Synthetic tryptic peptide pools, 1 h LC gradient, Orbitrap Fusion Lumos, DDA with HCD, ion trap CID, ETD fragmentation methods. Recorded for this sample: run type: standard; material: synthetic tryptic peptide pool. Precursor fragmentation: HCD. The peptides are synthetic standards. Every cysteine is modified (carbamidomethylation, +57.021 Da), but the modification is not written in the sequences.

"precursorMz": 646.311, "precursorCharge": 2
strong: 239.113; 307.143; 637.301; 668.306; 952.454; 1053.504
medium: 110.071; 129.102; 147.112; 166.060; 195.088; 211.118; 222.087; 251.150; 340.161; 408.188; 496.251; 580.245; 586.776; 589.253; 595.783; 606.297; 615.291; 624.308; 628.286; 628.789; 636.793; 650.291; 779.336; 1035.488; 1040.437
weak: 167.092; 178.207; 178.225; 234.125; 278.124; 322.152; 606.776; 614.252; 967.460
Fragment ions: 147.112 [y1], 307.143 [y2], 408.188 [y3], 668.306 [y5], 952.454 [y8], 1053.504 [y9], 595.783 [y10(2+)], 239.113 [b2], 340.161 [b3], 496.251 [b5], 624.308 [b6], 129.102 [y1-H2O], 650.291 [y5-H2O], 779.336 [y6-NH3], 1035.488 [y9-H2O], 586.776 [y10-H2O(2+)], 322.152 [b3-H2O], 606.297 [b6-H2O], 967.460 [b9-H2O], 211.118 [a2], 637.301 [prec-H2O(2+)], 110.071 [immonium H]
Ranked matches: {"THTGVQPYTCK": 0.99}
Modified residues: only the fixed ones | Formula: C55H86N16O18S | Theoretical neutral mass: 1290.6027 Da